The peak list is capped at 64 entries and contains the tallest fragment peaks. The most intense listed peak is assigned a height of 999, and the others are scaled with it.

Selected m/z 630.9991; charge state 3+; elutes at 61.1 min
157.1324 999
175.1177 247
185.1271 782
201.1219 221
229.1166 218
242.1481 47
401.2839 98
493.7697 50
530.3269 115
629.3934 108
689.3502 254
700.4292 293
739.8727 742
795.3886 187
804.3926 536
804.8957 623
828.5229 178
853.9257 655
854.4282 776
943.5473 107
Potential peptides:
1. ALVETDGDFDKAVEILR (almost certain)
PTMs: none; Chemical formula: C83H135N21O29; Error: +1.1 ppm; Matched intensity: 99%; Cleavages seen: 11 of 16
Interpreted peaks:
175.1177 → y(1)
401.2839 → y(3)
530.3269 → y(4)
629.3934 → y(5)
700.4292 → y(6)
828.5229 → y(7)
943.5473 → y(8)
689.3502 → y(12)²⁺
739.8727 → y(13)²⁺
804.3926 → y(14)²⁺
853.9257 → y(15)²⁺
185.1271 → b(2)
795.3886 → y(14)-H2O²⁺
157.1324 → a(2)
201.1219 → int. VE-CO
229.1166 → int. VE
804.8957 → y(14)²⁺ 13C
854.4282 → y(15)²⁺ 13C

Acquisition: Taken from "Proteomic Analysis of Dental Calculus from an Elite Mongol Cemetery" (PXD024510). enzyme=trypsin. The instrument in this experiment was Q Exactive.